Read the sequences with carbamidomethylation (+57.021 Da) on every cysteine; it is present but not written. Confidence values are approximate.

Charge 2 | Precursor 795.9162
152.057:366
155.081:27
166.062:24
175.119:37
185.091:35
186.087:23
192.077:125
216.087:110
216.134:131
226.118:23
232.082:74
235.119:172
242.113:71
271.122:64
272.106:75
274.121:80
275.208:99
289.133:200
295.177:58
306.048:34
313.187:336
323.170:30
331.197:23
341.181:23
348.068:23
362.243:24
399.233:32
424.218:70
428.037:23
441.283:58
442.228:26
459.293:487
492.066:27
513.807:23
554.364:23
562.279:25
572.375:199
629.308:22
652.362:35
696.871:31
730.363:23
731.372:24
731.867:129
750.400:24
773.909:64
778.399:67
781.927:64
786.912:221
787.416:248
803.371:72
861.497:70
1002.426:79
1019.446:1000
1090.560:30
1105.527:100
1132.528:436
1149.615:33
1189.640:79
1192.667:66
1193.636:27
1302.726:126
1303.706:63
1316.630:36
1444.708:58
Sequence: RLESMGETDIPSKK 90%
Chemical formula: C66H115N19O24S
Precursor mass error: +6.0 ppm
Share of listed intensity explained: 55%
From protein: Transcriptional repressor NrdR (nrdR, Q5LSL4)
Position in protein: 94-107
Organism: Ruegeria pomeroyi
Neutral mass: 1589.818 Da
Order not shown by the fragments: R1-E3, S4-E7, T8-D9
Peak assignments:
b9: 1019.446
y4: 459.293
b10: 1132.528
internal PSK: 313.187
precursor-H2O 2+ isotope: 787.416
precursor-H2O 2+: 786.912
y5: 572.375
internal SK: 216.134
y2: 275.208
b9-NH3: 1002.426
b7: 803.371
y4-H2O: 441.283
b13: 1444.708
internal PSK-H2O: 295.177
internal PS: 185.091
b3: 399.233
y3: 362.243
y5-H2O: 554.364

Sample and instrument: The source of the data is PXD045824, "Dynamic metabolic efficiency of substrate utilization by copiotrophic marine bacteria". The study covers Alteromonas macleodii and Ruegeria pomeroyi DSS-3. Recorded for this sample: strain: DSS-3; material: cells; medium: glucose + acetate. Protease for the digest: trypsin. Measured on Orbitrap Fusion.